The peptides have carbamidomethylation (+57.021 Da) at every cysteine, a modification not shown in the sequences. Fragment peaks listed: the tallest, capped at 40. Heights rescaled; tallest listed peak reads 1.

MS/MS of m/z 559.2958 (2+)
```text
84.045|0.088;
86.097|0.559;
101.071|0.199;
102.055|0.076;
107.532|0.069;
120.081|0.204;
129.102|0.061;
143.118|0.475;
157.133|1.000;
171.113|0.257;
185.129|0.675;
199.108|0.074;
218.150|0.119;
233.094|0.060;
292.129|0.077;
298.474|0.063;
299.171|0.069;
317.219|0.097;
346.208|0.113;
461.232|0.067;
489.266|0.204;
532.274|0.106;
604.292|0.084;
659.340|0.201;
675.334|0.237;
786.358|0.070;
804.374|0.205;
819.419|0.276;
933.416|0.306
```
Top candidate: AVQSSLADAGAK - secure
Modified residues: none
Theoretical neutral mass: 1116.5775 Da
Mass error: -0.4 ppm
Share of listed intensity explained: 39%
Backbone bonds with an ion: 6 of 11
Observed mass: 1116.577 Da
Assigned peaks:
```text
84.045|0.088 Imm-Q-NH3;
86.097|0.559 Imm-L/I;
101.071|0.199 Imm-Q;
102.055|0.076 n/a;
107.532|0.069 n/a;
120.081|0.204 n/a;
129.102|0.061 y1-H2O;
143.118|0.475 a2;
157.133|1.000 n/a;
171.113|0.257 b2;
185.129|0.675 n/a;
199.108|0.074 n/a;
218.150|0.119 y2;
233.094|0.060 n/a;
292.129|0.077 n/a;
298.474|0.063 n/a;
299.171|0.069 b3;
317.219|0.097 n/a;
346.208|0.113 y4;
461.232|0.067 y5;
489.266|0.204 n/a;
532.274|0.106 y6;
604.292|0.084 n/a;
659.340|0.201 n/a;
675.334|0.237 n/a;
786.358|0.070 n/a;
804.374|0.205 n/a;
819.419|0.276 y9;
933.416|0.306 n/a
```
Probable second peptide in the scan: ALEEADGDVAK [z=2] - 185.129: b2 | 317.219: y3 | 489.266: y5 | 604.292: y6 | 675.334: y7 | 804.374: y8 | 933.416: y9

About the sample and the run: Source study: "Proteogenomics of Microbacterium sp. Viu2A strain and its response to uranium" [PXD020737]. This sample is of Microbacterium sp. origin. Sample details: strain: Viu2A. The peptides come from proteins digested with trypsin. The instrument used was Q Exactive HF.